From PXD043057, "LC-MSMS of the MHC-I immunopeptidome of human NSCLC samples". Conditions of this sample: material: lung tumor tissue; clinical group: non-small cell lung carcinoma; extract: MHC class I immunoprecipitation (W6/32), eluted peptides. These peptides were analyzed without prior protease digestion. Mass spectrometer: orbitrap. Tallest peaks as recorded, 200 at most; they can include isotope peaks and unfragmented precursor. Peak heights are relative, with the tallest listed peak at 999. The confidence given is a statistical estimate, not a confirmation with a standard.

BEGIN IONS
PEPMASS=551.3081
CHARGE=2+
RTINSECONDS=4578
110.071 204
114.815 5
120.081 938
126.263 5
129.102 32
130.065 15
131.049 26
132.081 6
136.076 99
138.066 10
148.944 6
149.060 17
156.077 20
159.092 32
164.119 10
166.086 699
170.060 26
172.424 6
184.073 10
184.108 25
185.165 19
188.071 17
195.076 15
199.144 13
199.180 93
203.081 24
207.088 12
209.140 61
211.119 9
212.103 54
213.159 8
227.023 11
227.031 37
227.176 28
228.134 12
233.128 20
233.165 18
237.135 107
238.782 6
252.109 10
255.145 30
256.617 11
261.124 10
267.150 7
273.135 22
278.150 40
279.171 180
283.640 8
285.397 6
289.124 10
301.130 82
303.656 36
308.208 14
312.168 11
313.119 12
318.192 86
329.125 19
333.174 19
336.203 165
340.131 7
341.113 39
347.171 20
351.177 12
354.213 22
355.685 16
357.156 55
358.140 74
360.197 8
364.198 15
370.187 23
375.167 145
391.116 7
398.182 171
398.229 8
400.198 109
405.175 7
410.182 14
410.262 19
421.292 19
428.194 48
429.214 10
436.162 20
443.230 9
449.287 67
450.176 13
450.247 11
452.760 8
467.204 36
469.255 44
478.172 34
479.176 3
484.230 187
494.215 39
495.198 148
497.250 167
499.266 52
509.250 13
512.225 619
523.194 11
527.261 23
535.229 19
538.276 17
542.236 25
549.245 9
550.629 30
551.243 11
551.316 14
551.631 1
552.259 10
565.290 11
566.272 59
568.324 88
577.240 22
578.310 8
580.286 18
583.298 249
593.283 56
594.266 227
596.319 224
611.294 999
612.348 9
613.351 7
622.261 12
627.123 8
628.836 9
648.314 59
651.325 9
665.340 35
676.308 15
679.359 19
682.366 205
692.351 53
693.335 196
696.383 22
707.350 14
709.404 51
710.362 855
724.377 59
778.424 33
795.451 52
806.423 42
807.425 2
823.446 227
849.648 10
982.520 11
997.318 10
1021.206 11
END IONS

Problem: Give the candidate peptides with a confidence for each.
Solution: {"NPYHVVILF": "near certain"}

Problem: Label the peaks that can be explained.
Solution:
- y1, 166.086
- y2, 279.171
- b2, 212.103
- b3, 375.167
- b4, 512.225
- b4++, 256.617
- b5, 611.294
- b6, 710.362
- b6++, 355.685
- b7, 823.446
- b2-NH3, 195.076
- b3-H2O, 357.156
- b3-NH3, 358.140
- b4-H2O, 494.215
- b4-NH3, 495.198
- b5-H2O, 593.283
- b5-NH3, 594.266
- b6-H2O, 692.351
- b6-NH3, 693.335
- b7-NH3, 806.423
- a2, 184.108
- a3, 347.171
- a4, 484.230
- a5, 583.298
- a6, 682.366
- a7, 795.451
- int(VI-CO), 185.165
- int(VV), 199.144
- int(IL-CO), 199.180
- int(HV-CO), 209.140
- int(VI), 213.159
- int(IL), 227.176
- int(PY-CO), 233.128
- int(HV), 237.135
- int(PY), 261.124
- int(YH-CO), 273.135
- int(YH), 301.130
- int(HVV), 336.203
- int(PYH), 398.182
- int(YHV), 400.198
- int(HVVI), 449.287
- int(PYHV), 497.250
- int(YHVV), 499.266
- int(PYHVV), 596.319
- int(PYHVVI), 709.404
- imm. H, 110.071
- imm. F, 120.081
- imm. Y, 136.076
- b7-NH3 iso1, 807.425

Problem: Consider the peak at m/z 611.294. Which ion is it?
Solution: m/z 611.294 is labelled b5, which refers to the first 5 residues (NPYHV), charge 1+.

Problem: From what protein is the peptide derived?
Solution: Lipolysis-stimulated lipoprotein receptor (LSR, Q86X29), residues 96 to 104.

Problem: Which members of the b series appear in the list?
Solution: b2, b3, b4, b5, b6 and b7.